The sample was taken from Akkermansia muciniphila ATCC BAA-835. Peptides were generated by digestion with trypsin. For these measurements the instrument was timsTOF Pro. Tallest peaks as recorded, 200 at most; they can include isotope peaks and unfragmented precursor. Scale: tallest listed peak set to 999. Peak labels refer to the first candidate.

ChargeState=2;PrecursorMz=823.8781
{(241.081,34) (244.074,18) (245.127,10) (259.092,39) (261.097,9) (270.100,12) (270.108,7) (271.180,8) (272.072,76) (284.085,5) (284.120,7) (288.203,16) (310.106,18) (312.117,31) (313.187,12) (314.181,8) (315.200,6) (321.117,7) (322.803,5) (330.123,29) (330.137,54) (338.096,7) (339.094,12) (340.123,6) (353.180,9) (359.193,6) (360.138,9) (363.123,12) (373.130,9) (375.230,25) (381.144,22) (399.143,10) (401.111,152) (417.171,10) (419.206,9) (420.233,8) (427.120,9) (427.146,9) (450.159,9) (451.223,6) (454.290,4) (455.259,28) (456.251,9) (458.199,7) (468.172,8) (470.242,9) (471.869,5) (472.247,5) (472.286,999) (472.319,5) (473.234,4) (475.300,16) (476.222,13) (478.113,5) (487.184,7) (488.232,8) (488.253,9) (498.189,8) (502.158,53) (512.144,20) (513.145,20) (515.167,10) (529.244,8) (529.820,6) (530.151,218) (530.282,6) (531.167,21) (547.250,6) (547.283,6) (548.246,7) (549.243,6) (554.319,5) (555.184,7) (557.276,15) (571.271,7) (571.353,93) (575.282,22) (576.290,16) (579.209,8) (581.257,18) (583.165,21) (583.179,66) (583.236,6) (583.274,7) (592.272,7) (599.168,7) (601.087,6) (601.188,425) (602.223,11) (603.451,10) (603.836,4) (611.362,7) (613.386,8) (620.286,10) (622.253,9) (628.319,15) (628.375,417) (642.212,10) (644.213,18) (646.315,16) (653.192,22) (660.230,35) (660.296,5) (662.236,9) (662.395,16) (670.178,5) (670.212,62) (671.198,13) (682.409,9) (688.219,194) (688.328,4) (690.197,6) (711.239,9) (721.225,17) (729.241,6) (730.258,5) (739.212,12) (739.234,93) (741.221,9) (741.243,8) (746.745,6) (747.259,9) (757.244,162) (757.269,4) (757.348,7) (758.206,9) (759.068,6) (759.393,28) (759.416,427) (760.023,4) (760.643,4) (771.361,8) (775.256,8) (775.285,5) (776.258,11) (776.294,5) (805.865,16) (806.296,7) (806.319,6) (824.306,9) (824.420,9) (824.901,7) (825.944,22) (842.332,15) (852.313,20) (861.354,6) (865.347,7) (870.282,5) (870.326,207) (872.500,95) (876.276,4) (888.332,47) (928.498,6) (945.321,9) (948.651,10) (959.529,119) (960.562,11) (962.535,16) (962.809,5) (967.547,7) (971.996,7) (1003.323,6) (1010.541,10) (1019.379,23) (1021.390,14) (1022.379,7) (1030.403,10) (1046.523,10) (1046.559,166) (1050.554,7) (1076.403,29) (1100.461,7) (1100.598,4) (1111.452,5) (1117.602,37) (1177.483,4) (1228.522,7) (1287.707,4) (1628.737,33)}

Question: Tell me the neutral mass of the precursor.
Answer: Applying (m/z − 1.00728) × 2 yields 1645.742 Da.

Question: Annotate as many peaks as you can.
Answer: 288.203 y2 +LR, 375.230 y3 +S, 472.286 y4 +P, 571.353 y5 +V, 628.375 y6 +G, 759.416 y7 +M, 872.500 y8 +I, 959.529 y9 +S, 1046.559 y10 +S, 1117.602 y11 +A, 272.072 b2 +[-17.0265]-QC[+57.0215], 401.111 b3 +E, 530.151 b4 +E, 601.188 b5 +A, 688.219 b6 +S, 775.256 b7 +S, 888.332 b8 +I, 1019.379 b9 +M, 1076.403 b10 +G, 271.180 y2-NH3, 455.259 y4-NH3, 554.319 y5-NH3, 512.144 b4-H2O, 583.179 b5-H2O, 670.212 b6-H2O, 671.198 b6-NH3, 757.244 b7-H2O, 870.326 b8-H2O, 244.074 a2, 502.158 a4, 660.230 a6, 747.259 a7, 241.081 internal-EE-H2O, 259.092 internal-EE, 359.193 internal-ASSI

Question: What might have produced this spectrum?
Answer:
- [-17.0265]-QC[+57.0215]EEASSIMGVPSLR [0.99]

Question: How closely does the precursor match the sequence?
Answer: Error -1.4 ppm vs. calculated m/z 823.8793.

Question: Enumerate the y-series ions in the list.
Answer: y2, y3, y4, y5, y6, y7, y8, y9, y10 and y11.